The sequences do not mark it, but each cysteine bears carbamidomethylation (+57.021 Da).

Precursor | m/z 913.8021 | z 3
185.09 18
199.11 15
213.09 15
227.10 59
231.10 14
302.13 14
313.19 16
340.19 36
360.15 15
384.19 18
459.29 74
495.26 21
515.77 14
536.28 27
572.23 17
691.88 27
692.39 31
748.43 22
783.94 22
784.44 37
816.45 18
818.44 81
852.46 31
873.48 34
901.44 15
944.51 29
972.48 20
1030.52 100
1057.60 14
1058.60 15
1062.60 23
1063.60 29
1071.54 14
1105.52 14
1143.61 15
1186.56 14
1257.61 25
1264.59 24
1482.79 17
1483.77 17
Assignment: SPAGAIQFEAVDAPEIIPDPFDPSKK (probable)
Error: +1.5 ppm
Matched intensity: 47%
Bond coverage: 10 of 25
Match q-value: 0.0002
Explained peaks:
185.09 18 b2
199.11 15 ?
213.09 15 ?
227.10 59 ?
231.10 14 ?
302.13 14 ?
313.19 16 internal AIQ
340.19 36 internal PEI
360.15 15 internal DPF
384.19 18 b5
459.29 74 y4
495.26 21 ?
515.77 14 y9^2
536.28 27 ?
572.23 17 internal PDPFD
691.88 27 ?
692.39 31 ?
748.43 22 ?
783.94 22 ?
784.44 37 ?
816.45 18 ?
818.44 81 y7
852.46 31 ?
873.48 34 ?
901.44 15 b9
944.51 29 ?
972.48 20 b10
1030.52 100 y9
1057.60 14 ?
1058.60 15 ?
1062.60 23 ?
1063.60 29 ?
1071.54 14 b11
1105.52 14 ?
1143.61 15 y10
1186.56 14 ?
1257.61 25 b13
1264.59 24 ?
1482.79 17 y13
1483.77 17 ?

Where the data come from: Proteins were digested with trypsin. Fragmentation was carried out by HCD, with Q Exactive as the instrument.